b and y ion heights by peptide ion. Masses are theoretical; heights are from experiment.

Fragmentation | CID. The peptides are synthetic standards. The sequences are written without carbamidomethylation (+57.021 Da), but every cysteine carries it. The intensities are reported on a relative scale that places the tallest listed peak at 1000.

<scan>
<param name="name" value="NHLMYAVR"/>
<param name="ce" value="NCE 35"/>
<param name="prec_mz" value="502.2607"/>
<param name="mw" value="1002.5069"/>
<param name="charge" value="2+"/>
<mz_values>175.12 252.11 274.19 330.15 345.22 365.19 415.20 445.24 496.23 508.29 639.33 659.30 730.33 752.41 829.40</mz_values>
<intensity_values>50 460 20 20 60 340 40 260 100 120 680 40 20 1000 50</intensity_values>
<ion>"y1" "b2" "y2" "b5^2" "y3" "b3" "b7^2" "y7^2" "b4" "y4" "y5" "b5" "b6" "y6" "b7"</ion>
</scan>

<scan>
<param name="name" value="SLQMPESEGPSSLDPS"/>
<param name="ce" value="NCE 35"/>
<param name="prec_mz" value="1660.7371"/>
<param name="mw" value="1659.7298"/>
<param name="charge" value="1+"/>
<mz_values>557.28 686.32 702.33 759.35 773.35 888.39 902.39 959.41 975.43 1056.47 1143.50 1201.52 1230.53 1332.56 1343.61 1458.64 1460.62 1555.69</mz_values>
<intensity_values>50 20 80 140 100 40 180 80 80 10 60 670 60 160 330 1000 80 30</intensity_values>
<ion>"b5" "b6" "y7" "y8" "b7" "y9" "b8" "b9" "y10" "b10" "b11" "y12" "b12" "y13" "b13" "b14" "y14" "b15"</ion>
</scan>

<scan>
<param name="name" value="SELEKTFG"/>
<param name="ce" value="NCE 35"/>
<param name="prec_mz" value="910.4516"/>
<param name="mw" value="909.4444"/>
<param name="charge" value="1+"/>
<mz_values>330.17 452.25 459.21 581.29 587.30 688.35 694.38 823.42 835.42</mz_values>
<intensity_values>80 170 420 80 310 1000 180 10 770</intensity_values>
<ion>"b3" "y4" "b4" "y5" "b5" "b6" "y6" "y7" "b7"</ion>
</scan>

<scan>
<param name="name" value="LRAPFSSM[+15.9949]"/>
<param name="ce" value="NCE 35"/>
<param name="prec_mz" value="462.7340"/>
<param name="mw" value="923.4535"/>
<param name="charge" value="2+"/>
<mz_values>166.05 253.09 270.19 340.12 341.23 380.21 406.19 438.28 487.19 584.24 585.35 655.28 672.38 759.41 811.38</mz_values>
<intensity_values>490 760 390 340 340 50 130 60 40 270 1000 530 680 820 20</intensity_values>
<ion>"y1" "y2" "b2" "y3" "b3" "b7^2" "y7^2" "b4" "y4" "y5" "b5" "y6" "b6" "b7" "y7"</ion>
</scan>